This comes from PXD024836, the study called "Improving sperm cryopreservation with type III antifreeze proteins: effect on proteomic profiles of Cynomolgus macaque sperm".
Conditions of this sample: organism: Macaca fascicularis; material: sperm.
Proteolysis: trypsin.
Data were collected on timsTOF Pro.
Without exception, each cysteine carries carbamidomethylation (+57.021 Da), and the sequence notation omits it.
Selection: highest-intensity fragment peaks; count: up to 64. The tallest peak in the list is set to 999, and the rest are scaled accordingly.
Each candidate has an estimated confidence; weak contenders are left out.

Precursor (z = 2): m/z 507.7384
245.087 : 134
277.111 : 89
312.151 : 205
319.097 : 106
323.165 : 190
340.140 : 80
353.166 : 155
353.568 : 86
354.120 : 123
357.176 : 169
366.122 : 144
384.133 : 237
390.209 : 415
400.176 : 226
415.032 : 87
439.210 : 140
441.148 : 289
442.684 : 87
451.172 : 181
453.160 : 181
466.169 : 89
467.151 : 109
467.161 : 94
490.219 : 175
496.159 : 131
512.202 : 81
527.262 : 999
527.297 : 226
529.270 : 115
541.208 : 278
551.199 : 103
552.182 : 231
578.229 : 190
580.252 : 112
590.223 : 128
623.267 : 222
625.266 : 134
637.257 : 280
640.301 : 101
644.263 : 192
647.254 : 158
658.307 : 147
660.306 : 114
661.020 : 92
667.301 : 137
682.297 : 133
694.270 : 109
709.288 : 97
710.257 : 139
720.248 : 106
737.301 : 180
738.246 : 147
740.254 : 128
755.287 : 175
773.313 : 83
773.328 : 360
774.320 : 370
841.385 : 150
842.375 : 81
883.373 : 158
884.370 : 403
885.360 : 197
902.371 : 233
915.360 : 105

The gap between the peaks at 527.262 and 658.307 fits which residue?
A residue mass of 131.040, that of methionine (M), matches the observed gap of 131.045.

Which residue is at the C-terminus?
Residue: lysine (K).

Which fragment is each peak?
390.209 [y3], 527.262 [y4], 658.307 [y5], 773.328 [y6], 357.176 [b3], 625.266 [b5], 682.297 [b6], 883.373 [y7-18], 884.370 [y7-17], 442.684 [y7-17(2+)], 340.140 [b3-17], 441.148 [int. DMHG], 512.202 [int. MHGW]

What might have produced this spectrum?
LQDMHGWK (99%)

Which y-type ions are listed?
y3, y4, y5 and y6.

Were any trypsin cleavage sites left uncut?
None.

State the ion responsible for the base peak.
The annotation at m/z 527.262 is y4, which stands for the last 4 residues (HGWK), charge 1+.